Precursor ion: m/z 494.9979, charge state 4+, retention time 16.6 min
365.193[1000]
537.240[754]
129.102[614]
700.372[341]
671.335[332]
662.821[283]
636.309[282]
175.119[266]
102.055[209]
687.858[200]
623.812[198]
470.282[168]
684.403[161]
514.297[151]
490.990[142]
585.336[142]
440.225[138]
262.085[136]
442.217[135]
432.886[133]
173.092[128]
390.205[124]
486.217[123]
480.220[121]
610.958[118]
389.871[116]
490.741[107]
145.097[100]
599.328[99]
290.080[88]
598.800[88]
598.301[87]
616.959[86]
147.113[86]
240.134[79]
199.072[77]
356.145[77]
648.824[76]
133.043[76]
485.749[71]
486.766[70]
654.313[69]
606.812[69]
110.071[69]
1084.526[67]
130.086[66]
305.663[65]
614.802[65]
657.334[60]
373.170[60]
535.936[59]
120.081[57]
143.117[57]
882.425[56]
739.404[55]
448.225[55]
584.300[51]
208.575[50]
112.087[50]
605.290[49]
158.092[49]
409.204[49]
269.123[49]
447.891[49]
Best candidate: KEDTEKERPVEVGDW(+3.99)R
Match confidence: 90%
Modified residues: oxidation to kynurenine on W15
Matched intensity: 52%
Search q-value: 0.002
From protein: Troponin I, slow skeletal muscle (TNNI1, P19237)
Protein positions: 147-162
Organism: Homo sapiens
Observed mass: 1975.962 Da
Fragment assignments:
m/z 102.055: imm E
m/z 112.087: imm R-NH3
m/z 158.092: y(1)-NH3
m/z 175.119: y(1)
m/z 240.134: b(2)-H2O
m/z 269.123: y(4)++
m/z 356.145: b(3)-NH3
m/z 365.193: y(2)
m/z 373.170: b(3)
m/z 447.891: b(11)+++
m/z 448.225: b(11)+++ isotope
m/z 480.220: y(3)
m/z 490.741: precursor-NH3++++
m/z 490.990: precursor-NH3++++ isotope
m/z 537.240: y(4)
m/z 598.301: b(10)-NH3++
m/z 598.800: b(10)-NH3++ isotope
m/z 606.812: b(10)++
m/z 614.802: y(10)-H2O++
m/z 616.959: y(15)+++
m/z 623.812: y(10)++
m/z 636.309: y(5)
m/z 662.821: b(11)-NH3++
m/z 671.335: b(11)++
m/z 687.858: y(11)++

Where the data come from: The analysed material came from Homo sapiens. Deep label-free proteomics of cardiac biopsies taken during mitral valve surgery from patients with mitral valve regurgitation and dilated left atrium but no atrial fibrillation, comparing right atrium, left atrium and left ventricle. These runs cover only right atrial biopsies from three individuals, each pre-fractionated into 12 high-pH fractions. Sample conditions: material: right atrium biopsy; clinical group: mitral valve regurgitation; fraction: 2. Digested with trypsin. Fragmentation: HCD; instrument: Q Exactive.